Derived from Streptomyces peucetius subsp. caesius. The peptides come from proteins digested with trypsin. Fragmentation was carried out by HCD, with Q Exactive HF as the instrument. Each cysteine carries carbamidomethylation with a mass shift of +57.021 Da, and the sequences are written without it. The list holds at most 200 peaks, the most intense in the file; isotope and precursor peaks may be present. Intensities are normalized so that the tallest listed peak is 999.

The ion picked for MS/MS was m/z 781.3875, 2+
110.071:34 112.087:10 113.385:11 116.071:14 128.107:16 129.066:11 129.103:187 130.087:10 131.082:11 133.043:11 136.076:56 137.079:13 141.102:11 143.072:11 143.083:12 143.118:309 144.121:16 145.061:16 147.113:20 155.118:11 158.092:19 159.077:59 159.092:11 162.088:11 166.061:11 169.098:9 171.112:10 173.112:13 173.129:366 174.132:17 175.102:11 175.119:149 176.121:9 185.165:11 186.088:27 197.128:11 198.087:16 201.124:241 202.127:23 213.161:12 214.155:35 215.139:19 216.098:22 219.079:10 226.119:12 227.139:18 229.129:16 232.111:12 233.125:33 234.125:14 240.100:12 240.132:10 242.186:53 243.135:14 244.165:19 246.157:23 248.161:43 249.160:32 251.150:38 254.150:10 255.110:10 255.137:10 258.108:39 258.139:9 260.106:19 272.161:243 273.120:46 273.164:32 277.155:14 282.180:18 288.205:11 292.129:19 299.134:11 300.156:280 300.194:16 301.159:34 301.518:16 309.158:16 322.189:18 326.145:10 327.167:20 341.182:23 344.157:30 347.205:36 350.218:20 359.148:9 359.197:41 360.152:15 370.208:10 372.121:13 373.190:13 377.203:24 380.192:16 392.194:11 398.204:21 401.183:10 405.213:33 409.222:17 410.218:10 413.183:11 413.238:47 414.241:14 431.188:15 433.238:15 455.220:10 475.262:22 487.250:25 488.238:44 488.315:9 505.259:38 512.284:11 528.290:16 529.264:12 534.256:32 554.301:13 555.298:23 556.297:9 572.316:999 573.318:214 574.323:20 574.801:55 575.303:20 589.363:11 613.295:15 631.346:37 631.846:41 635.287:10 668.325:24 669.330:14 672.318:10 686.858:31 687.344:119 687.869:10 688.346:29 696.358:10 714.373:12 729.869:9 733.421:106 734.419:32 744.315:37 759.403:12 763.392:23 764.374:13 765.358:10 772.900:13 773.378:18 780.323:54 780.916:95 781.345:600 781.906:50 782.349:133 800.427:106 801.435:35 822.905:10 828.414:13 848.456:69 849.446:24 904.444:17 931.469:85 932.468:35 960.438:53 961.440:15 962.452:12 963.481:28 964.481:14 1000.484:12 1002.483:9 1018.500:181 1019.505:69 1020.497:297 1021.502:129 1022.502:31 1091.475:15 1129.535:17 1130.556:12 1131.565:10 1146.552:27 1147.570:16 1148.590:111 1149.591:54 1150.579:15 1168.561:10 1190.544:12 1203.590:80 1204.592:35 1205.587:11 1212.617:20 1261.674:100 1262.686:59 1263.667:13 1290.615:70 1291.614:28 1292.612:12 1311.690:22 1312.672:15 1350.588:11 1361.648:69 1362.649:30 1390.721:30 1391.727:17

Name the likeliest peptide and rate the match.
TVASGQSMLDPGATAR
Posterior probability: 99%
Could also be: none

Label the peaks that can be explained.
572.316 = y6; 173.129 = a2; 143.118 = int VA-CO; 272.161 = b3; 201.124 = b2; 573.318 = y6 isotope; 1018.500 = y10; 175.119 = y1; 687.344 = y7; 800.427 = y8; 931.469 = y9; 1203.590 = y12; 1290.615 = y13; 1019.505 = y10 isotope; 1361.648 = y14; 159.077 = int AS; 273.120 = int SGQ; 359.197 = b4; 347.205 = y3; 1204.592 = y12 isotope; 932.468 = y9 isotope; 801.435 = y8 isotope; 273.164 = b3 isotope; 1362.649 = y14 isotope; 344.157 = int ASGQ; 688.346 = y7 isotope; 1291.614 = y13 isotope; 1146.552 = y11; 186.088 = int GQ; 341.182 = b4-H2O; 246.157 = y2; 202.127 = b2 isotope; 475.262 = y5; 216.098 = int QS; 398.204 = b5-H2O; 327.167 = int PGAT; 574.323 = y6 2nd isotope; 158.092 = y1-NH3; 244.165 = a3; 1129.535 = y11-NH3; 174.132 = a2 isotope; 144.121 = int VA-CO isotope; 198.087 = int QS-H2O; 229.129 = y2-NH3; 145.061 = int SG; 613.295 = b7-H2O; 360.152 = int SGQS; 554.301 = y6-H2O; 1292.612 = y13 2nd isotope; 226.119 = int PGA; 1000.484 = y10-H2O; 129.066 = int GA; 131.082 = int AS-CO; 1205.587 = y12 2nd isotope; 672.318 = y14-H2O²⁺; 255.110 = int SGQ-H2O; 112.087 = Imm-R-NH3; 219.079 = int SM; 171.112 = int VA; 254.150 = b3-H2O; 176.121 = y1 isotope

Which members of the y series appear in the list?
y1, y2, y3, y5, y6, y7, y8, y9, y10, y11, y12, y13 and y14.

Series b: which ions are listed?
b2, b3 and b4.

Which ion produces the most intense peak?
At m/z 572.316: y6, corresponding to the last 6 residues (PGATAR), charge 1+.

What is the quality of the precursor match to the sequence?
Calculation gives m/z 781.3856, hence an error of +2.5 ppm.